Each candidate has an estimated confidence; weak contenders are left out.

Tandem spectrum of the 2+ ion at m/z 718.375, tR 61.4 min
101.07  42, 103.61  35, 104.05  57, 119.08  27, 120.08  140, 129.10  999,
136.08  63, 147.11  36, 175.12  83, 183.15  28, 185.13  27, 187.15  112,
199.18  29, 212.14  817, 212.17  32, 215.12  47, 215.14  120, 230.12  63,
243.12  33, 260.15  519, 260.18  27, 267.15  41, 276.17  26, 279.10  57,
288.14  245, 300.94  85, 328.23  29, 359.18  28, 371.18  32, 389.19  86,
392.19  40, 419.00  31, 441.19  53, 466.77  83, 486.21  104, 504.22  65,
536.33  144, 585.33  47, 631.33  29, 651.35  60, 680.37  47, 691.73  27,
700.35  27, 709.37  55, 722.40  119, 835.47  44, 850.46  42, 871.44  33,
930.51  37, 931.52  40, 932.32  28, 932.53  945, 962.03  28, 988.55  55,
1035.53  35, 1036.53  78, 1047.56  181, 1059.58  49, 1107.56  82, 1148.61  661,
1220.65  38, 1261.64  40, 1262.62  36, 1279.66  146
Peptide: (cam)-VMTDPIADFLTR
Confidence: 0.85
Mods: carbamidomethylation on the N-terminus
Formula: C63H102N16O20S
Explained intensity: 69%
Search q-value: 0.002
Observed mass: 1434.735 Da
Residues the ladder does not order: F9-L10
Peak identities: a1 = 129.10, y8 = 932.53, y10 = 1148.61, a2 = 260.15, b2 = 288.14, y9 = 1047.56, y11 = 1279.66, y4 = 536.33, F immonium = 120.08, int(LT) = 215.14, y6 = 722.40, int(LT-CO) = 187.15, b4-H2O = 486.21, b3 = 389.19, y1 = 175.12, y8^2 = 466.77, b4 = 504.22, y5 = 651.35, M immonium = 104.05, p-H2O^2 = 709.37, y7 = 835.47, y11-H2O = 1261.64, y11-NH3 = 1262.62, b3-H2O = 371.18, y11-H2O^2 = 631.33, int(IA) = 185.13, y2 = 276.17

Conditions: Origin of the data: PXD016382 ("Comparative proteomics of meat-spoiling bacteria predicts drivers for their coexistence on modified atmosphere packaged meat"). The digest was prepared with trypsin. Spectra were acquired by HCD fragmentation; the instrument was Q Exactive HF-X.